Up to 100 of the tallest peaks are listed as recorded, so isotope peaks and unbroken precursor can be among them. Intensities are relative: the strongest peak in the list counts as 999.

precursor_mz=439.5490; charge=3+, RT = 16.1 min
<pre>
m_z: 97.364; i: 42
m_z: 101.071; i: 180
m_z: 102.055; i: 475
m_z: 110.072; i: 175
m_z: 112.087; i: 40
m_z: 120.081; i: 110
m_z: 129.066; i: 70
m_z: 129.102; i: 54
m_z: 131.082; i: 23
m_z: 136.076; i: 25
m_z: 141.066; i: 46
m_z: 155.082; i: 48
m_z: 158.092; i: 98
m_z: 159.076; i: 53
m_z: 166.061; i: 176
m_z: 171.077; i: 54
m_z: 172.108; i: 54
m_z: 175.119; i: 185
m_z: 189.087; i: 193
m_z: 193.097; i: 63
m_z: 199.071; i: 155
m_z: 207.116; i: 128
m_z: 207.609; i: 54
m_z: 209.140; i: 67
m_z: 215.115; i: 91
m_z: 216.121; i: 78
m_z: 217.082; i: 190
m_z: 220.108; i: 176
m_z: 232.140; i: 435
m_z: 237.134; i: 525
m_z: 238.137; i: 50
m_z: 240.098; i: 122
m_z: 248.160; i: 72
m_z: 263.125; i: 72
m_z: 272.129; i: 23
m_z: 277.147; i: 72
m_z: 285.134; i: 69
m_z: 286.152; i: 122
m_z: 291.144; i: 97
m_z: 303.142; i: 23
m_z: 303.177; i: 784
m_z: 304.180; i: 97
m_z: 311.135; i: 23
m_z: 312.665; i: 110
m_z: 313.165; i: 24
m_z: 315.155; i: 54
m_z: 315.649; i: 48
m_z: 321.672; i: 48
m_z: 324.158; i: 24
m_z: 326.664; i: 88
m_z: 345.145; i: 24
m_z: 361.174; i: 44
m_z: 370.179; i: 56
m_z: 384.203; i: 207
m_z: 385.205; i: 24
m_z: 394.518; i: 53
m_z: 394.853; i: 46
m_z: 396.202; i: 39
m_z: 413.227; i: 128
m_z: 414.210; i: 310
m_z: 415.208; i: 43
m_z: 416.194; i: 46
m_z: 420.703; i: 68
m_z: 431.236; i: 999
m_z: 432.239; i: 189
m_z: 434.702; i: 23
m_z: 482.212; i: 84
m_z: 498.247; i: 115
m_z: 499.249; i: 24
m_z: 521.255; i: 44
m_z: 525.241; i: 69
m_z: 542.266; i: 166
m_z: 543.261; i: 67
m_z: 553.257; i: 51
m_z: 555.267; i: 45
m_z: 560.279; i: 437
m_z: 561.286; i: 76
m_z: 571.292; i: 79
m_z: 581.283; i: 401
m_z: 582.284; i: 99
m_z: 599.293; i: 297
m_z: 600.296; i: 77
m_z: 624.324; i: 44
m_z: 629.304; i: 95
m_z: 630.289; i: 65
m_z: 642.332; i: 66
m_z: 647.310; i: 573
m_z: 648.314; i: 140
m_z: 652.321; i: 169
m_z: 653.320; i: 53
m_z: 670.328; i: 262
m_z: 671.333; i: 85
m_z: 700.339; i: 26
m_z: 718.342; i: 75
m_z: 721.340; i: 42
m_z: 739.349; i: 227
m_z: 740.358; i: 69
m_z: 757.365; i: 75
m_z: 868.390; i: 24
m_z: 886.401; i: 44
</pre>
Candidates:
1) VHFGGTASEQAGR - 0.99
PTMs: none
Calculated mass: 1315.6269 Da
Cleavages seen: 10 of 12
Source protein: N-acetylneuraminate synthase (Pden_3556, A1B7Y2)
Protein positions: 277-289
Organism: Paracoccus denitrificans
Neutral mass: 1315.625 Da
Residues the ladder does not order: V1-H2
What each peak is:
immonium Q	101.071
immonium E	102.055
immonium H	110.072
immonium R-NH3	112.087
immonium F	120.081
int. AG	129.066
int. GT-CO	131.082
int. GT-H2O	141.066
y(1)-NH3	158.092
int. GT	159.076
y(1)	175.119
int. SE-CO	189.087
int. SE-H2O	199.071
y(4)-NH3^2	207.609
a(2)	209.140
y(2)-NH3	215.115
y(4)^2	216.121
int. SE	217.082
y(2)	232.140
b(2)	237.134
b(2) M+1	238.137
y(5)-NH3^2	272.129
int. HF	285.134
y(3)-NH3	286.152
b(6)-H2O^2	291.144
y(3)	303.177
y(3) M+1	304.180
y(6)-H2O^2	315.155
y(6)-NH3^2	315.649
y(6)^2	324.158
b(7)-H2O^2	326.664
b(8)-H2O^2	370.179
b(3)	384.203
b(3) M+1	385.205
y(4)-H2O	413.227
y(4)-NH3	414.210
y(4)	431.236
y(4) M+1	432.239
b(9)-H2O^2	434.702
b(5)	498.247
b(5) M+1	499.249
y(5)-H2O	542.266
y(5)	560.279
y(5) M+1	561.286
b(6)-H2O	581.283
b(6)-H2O M+1	582.284
b(6)	599.293
b(6) M+1	600.296
y(6)-H2O	629.304
y(6)-NH3	630.289
a(7)	642.332
y(6)	647.310
y(6) M+1	648.314
b(7)-H2O	652.321
b(7)-H2O M+1	653.320
b(7)	670.328
b(7) M+1	671.333
y(7)-H2O	700.339
y(7)	718.342
b(8)-H2O	739.349
b(8)-H2O M+1	740.358
b(8)	757.365
b(9)-H2O	868.390
b(9)	886.401

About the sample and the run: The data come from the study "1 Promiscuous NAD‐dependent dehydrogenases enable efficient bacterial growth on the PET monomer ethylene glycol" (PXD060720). The biological source of the sample is Paracoccus denitrificans SD1. The sample: material: cells. Proteins were digested with trypsin. Tandem mass spectra were obtained on Orbitrap Exploris 480 by means of HCD fragmentation.